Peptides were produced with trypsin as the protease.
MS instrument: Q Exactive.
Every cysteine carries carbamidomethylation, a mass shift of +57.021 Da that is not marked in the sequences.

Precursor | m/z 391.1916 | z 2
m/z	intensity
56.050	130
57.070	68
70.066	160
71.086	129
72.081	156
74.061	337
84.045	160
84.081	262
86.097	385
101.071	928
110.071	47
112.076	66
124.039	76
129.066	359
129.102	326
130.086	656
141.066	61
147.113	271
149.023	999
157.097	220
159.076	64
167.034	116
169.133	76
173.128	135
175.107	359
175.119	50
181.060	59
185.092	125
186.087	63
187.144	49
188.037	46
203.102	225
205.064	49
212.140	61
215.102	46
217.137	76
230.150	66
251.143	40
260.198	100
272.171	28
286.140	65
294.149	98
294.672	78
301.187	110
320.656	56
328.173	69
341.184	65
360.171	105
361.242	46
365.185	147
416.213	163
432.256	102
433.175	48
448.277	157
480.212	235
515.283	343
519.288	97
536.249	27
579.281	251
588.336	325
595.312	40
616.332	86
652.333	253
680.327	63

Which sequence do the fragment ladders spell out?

Precursor m/z = 391.1916, charge = 2+, neutral mass = 780.369 Da.

In the y series, reading runs from the C-terminus and begins at water plus a proton (19.018):
y1 147.113: +128.095 = K
y2 294.149: +147.036 = M(+15.99)
y3 365.185: +71.036 = A
y4 480.212: +115.027 = D
y5 579.281: +99.069 = V
y6 680.327: +101.046 = T
Interval from the last y ion to the full peptide (MH+): 101.05 = T

This spectrum was matched to TTVDAM(+15.99)K, which has a computed mass of 780.369 Da.

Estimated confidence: firm, 99%
Interpreted peaks: y1 at 147.113 | y2 at 294.149 | y3 at 365.185 | y4 at 480.212 | y5 at 579.281 | y6 at 680.327 | b2 at 203.102 | y1-H2O at 129.102 | y1-NH3 at 130.086 | y2-CH4SO at 230.150 | y3-CH4SO at 301.187 | y4-CH4SO at 416.213 | y5-CH4SO at 515.283 | y6-CH4SO at 616.332 | b2-H2O at 185.092 | a1 at 74.061 | a2 at 175.107 | int(VDA) at 286.140 | int(VDAM(+15.99)) at 433.175 | V immonium at 72.081 | K-NH3 immonium at 84.081